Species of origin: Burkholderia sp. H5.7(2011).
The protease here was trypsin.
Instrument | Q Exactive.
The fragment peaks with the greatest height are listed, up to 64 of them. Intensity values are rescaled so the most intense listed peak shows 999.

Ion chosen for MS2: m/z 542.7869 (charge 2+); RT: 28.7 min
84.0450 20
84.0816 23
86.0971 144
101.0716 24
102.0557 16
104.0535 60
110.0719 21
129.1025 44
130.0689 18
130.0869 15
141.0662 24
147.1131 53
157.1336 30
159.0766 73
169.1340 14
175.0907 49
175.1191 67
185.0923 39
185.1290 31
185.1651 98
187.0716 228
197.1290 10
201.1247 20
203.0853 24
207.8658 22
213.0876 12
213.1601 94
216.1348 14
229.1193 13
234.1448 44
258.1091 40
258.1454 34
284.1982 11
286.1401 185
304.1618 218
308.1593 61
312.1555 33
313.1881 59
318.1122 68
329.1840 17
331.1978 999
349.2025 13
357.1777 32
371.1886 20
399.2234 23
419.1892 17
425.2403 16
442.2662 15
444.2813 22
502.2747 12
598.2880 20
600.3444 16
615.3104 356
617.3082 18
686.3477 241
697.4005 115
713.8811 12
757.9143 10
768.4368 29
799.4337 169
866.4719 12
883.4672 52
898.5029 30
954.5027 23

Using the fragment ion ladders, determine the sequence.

Taking the precursor at m/z 542.7869 with its charge of 2+, we get a neutral mass of 1083.559 Da.

From the C-terminus, the y series, with water plus one proton (19.018) as its origin:
y1 175.1191: +156.1013 = R
y2 304.1618: +129.0427 = E
y3 419.1892: +115.0274 = D
y5 615.3104: +196.1212 = a gap, perhaps P + V
y6 686.3477: +71.0373 = A
y7 799.4337: +113.0860 = L/I
y8 898.5029: +99.0692 = V
Intact peptide (MH+) less the final y ion: 186.06 = a gap, perhaps W, or A + D, or E + G

b series, reading in from the N-terminus, initial value a proton (1.007):
b 187.0716: +186.0643 = a gap, perhaps W, or A + D, or E + G
b 286.1401: +99.0685 = V
b 399.2234: +113.0833 = L/I

The steps fix {186.0643}VLA{196.1212}DER, where a mass stands for residues that they leave open. L = Leu or Ile.

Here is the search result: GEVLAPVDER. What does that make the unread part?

GE weighs 186.064, for the gap of 186.0643.
PV weighs 196.121, for the gap of 196.1212.
Whole peptide: calculated 1083.556 Da, measured 1083.559.

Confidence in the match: high, 99%
Assignments: 175.1191 (y1), 304.1618 (y2), 419.1892 (y3), 615.3104 (y5), 308.1593 (y5++), 686.3477 (y6), 799.4337 (y7), 898.5029 (y8), 187.0716 (b2), 286.1401 (b3), 399.2234 (b4), 598.2880 (y5-NH3), 159.0766 (a2), 258.1454 (a3), 157.1336 (internal-LA-CO), 169.1340 (internal-PV-CO), 185.1290 (internal-LA), 185.1651 (internal-VL-CO), 197.1290 (internal-PV), 201.1247 (internal-EV-CO), 213.1601 (internal-VL), 229.1193 (internal-EV), 284.1982 (internal-VLA), 312.1555 (internal-PVD), 84.0450 (E-H2O immonium), 86.0971 (L/I immonium), 102.0557 (E immonium)